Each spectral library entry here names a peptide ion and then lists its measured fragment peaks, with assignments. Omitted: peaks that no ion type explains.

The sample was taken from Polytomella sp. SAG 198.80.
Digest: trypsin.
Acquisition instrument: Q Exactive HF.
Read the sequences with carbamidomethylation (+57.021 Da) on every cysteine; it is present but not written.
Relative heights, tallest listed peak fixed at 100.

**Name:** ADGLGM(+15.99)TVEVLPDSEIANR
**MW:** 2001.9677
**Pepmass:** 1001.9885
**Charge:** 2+
m/z|Relative intensity|annotation
175.119|1|y1
360.196|2|y3
473.281|4|y4
497.234|3|b6-CH4SO
585.289|1|y5-NH3
602.319|2|y5
613.278|1|int PDSEIA
644.266|2|b7-H2O
689.355|24|y6
697.348|1|b8-CH4SO
743.334|2|b8-H2O
761.336|2|b8
804.378|4|y7
826.385|2|b9-CH4SO
872.384|2|b9-H2O
884.407|5|y8-NH3
901.435|100|y8
1014.515|58|y9
1113.587|44|y10
1224.601|16|y11-H2O
1242.629|98|y11
1341.696|50|y12
1442.733|51|y13
1582.800|15|y15-CH4SO
ID confidence: 99%

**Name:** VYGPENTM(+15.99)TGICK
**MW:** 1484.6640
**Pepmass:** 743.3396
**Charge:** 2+
m/z|Relative intensity|annotation
127.087|3|int GP-CO
129.102|3|y1-H2O
136.076|11|Imm-Y
147.113|2|y1
155.082|3|int GP
199.108|2|int PE-CO
227.102|4|int PE
235.144|18|a2
263.139|5|b2
284.125|5|int GPE
307.143|21|y2
320.160|3|b3
341.145|3|int PEN
398.167|3|int GPEN
402.217|11|y3-H2O
420.225|3|y3
477.250|13|y4
551.766|11|y10-CH4SO^2+
560.286|6|y5-H2O
578.296|26|y5
583.762|33|y10^2+
603.263|10|y11-H2O^2+
612.272|10|y11^2+
661.329|11|y6-CH4SO
725.332|25|y6
734.336|5|precursor-H2O^2+
762.378|21|y7-CH4SO
826.374|26|y7
876.421|38|y8-CH4SO
922.405|12|y8-H2O
940.422|57|y8
1005.462|24|y9-CH4SO
1051.451|19|y9-H2O
1069.464|31|y9
1102.515|20|y10-CH4SO
1159.540|100|y11-CH4SO
1166.528|28|y10
1223.539|66|y11
ID confidence: 99%

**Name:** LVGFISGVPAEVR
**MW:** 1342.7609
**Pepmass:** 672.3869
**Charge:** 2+
m/z|Relative intensity|annotation
120.081|2|Imm-F
175.119|2|y1
185.165|5|a2
205.096|1|int GF
213.159|4|b2
258.145|4|int ISG
270.181|6|b3
274.186|5|y2
298.140|1|int PAE
304.164|2|int VGF
318.181|2|int GFI
386.202|5|y3-NH3
389.255|7|a4
397.210|1|int VPAE
417.251|2|b4
554.292|9|y5-NH3
571.318|24|y5
670.389|5|y6
710.388|1|y7-NH3
727.408|29|y7
797.407|2|y8-NH3
814.439|100|y8
927.524|66|y9
1074.589|12|y10
1131.613|94|y11
ID confidence: 99%

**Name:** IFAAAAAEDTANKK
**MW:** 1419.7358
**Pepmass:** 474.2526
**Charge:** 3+
m/z|Relative intensity|annotation
115.087|5|int AA-CO
120.081|18|Imm-F
129.102|18|y1-H2O
143.082|11|int AA
147.113|7|y1
214.119|15|int AAA
219.113|8|int FA
233.165|16|a2
261.160|6|b2
285.155|5|int AAAA
290.150|9|int FAA
389.251|6|y3
438.724|11|y8^2+
509.758|7|y10^2+
561.339|19|y5
654.327|5|y13^2+
676.363|50|y6
805.406|59|y7
876.444|100|y8
947.483|69|y9
1018.515|59|y10
ID confidence: 99%

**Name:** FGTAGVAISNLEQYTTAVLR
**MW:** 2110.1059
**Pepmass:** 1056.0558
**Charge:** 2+
m/z|Relative intensity|annotation
175.119|1|y1
299.172|1|int AGVA
306.144|1|b3
387.265|1|y3
515.261|3|b6-H2O
559.363|1|y5
586.292|4|b7-H2O
604.309|2|b7
823.465|4|y7
951.522|9|y8
1080.564|20|y9
1193.645|7|y10
1377.686|9|y12-NH3
1394.724|100|y12
1507.812|42|y13
1578.834|86|y14
1734.904|25|y16
ID confidence: 99%